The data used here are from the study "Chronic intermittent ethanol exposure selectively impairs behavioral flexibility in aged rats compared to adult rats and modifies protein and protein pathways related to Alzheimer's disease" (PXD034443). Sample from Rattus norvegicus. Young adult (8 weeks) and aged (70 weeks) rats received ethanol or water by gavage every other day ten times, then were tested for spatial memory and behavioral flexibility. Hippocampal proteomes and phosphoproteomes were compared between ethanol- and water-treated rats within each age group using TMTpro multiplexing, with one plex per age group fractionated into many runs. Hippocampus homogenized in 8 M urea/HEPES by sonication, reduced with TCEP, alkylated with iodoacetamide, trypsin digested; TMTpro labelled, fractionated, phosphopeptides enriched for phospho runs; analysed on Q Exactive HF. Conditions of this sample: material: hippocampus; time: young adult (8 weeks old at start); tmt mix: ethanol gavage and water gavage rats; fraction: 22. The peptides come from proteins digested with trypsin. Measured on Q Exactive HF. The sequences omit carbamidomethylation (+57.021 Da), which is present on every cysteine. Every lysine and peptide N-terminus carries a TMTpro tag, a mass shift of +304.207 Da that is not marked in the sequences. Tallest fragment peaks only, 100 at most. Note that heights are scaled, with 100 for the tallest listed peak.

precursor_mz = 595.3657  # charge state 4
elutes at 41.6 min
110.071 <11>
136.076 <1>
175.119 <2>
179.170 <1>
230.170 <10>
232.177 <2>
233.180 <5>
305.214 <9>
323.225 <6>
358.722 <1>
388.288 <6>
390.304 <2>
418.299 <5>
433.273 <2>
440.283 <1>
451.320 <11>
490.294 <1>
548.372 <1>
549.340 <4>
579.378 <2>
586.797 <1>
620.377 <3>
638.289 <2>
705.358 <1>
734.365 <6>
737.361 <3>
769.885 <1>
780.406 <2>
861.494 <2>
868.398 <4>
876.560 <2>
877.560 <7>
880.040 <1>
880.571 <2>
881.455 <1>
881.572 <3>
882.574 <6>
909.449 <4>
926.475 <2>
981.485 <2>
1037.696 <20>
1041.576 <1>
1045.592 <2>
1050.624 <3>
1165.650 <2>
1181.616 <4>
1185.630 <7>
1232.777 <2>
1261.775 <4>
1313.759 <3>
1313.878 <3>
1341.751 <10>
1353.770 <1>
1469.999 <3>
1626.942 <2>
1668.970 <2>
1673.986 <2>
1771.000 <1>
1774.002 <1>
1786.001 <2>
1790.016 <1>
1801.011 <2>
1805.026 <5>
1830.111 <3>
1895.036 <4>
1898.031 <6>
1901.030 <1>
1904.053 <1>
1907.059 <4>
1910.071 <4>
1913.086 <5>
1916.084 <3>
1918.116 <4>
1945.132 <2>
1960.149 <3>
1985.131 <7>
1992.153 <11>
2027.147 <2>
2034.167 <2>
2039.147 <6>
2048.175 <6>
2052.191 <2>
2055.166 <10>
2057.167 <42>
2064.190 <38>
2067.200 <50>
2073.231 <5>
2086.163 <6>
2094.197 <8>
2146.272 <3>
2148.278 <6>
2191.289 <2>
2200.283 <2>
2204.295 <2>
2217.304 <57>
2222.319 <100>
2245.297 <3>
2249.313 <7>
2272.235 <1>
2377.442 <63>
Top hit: LMACEKPGKK (90%)
Modified residues: only the fixed ones | Chemical formula: C81[13C]28H188N18[15N]8O26S2 | Intensity explained: 11% | Protein match: Cytochrome c oxidase assembly factor 7 (Coa7, A6JYU7) | Organism: Rattus norvegicus | Precursor neutral mass: 2377.434 Da | Peptide ends: one end was not made by the enzyme | Order taken from the database: P7-K9
Matched peaks:
ion	m/z
y4+	1037.696
y1+	451.320
b6+	1341.751
whole tag	305.214
b1+	418.299
b5+	909.449
b2+	549.340
b3+	620.377
y8+	1830.111
y5+	1469.999
a6+	1313.759
b4+	780.406
a1+	390.304
y7++	880.040
a5+	881.455